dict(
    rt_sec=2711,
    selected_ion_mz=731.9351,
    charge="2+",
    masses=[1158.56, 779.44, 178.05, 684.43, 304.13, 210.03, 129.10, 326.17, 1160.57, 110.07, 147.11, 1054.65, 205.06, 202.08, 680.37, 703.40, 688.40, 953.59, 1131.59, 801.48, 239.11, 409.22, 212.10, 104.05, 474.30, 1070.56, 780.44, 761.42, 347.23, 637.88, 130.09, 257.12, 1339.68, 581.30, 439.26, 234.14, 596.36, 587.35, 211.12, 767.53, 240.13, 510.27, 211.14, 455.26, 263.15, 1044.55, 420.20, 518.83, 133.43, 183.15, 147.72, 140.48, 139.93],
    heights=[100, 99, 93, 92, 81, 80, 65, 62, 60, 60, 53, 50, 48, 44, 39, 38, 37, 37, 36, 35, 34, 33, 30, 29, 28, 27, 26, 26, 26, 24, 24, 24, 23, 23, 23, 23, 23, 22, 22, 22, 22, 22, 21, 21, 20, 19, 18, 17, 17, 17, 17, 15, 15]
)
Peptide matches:
1. GITHTAVVPLDLVK [weak]
2. GLTHTAVVPLDLVK [weak]
The I/L forms fit the peaks equally well.
Precursor neutral mass: 1461.856 Da
Interpreted peaks (first sequence):
immonium H 110.07
y1-H2O 129.10
y1-NH3 130.09
y1 147.11
int PLD 326.17
b4 409.22
int PLDL 439.26
y4 474.30
b5 510.27
b6 581.30
y11-H2O²⁺ 587.35
y11²⁺ 596.36
y12-H2O²⁺ 637.88
b7 680.37
y6 684.43
b8-H2O 761.42
b8 779.44
y9 953.59
y10 1054.65

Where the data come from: Protease: trypsin. For these measurements the instrument was Q Exactive and fragmentation was done by HCD.